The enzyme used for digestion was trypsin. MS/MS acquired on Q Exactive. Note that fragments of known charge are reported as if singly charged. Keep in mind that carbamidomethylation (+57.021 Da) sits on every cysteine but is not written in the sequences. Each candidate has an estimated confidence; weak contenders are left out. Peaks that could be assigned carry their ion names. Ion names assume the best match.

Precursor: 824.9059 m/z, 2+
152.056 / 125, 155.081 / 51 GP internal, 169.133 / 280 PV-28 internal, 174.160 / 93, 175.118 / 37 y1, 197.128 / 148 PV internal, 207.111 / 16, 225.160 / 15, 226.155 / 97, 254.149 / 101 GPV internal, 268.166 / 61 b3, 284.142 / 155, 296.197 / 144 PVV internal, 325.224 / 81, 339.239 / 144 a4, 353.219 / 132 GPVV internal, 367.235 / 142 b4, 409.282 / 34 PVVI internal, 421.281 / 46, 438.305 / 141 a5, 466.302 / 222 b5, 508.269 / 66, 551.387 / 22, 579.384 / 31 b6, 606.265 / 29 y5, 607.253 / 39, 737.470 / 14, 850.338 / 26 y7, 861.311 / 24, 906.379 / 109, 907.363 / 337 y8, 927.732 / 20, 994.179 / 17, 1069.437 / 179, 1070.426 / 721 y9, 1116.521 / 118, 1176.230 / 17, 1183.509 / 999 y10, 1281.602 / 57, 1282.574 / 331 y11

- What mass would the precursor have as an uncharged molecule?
  The calculation (m/z − 1.00728) × 2 returns 1647.797 Da.

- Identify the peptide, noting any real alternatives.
  1. LGPVVIYGQ(+0.98)DAECAR, probability 90%

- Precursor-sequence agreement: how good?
  The mass error is +2.8 ppm, as the calculated m/z is 824.9036.

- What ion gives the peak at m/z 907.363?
  m/z 907.363 = y8; the last 8 residues (GQDAECAR), charge 1+.

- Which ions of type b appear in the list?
  b3, b4, b5 and b6.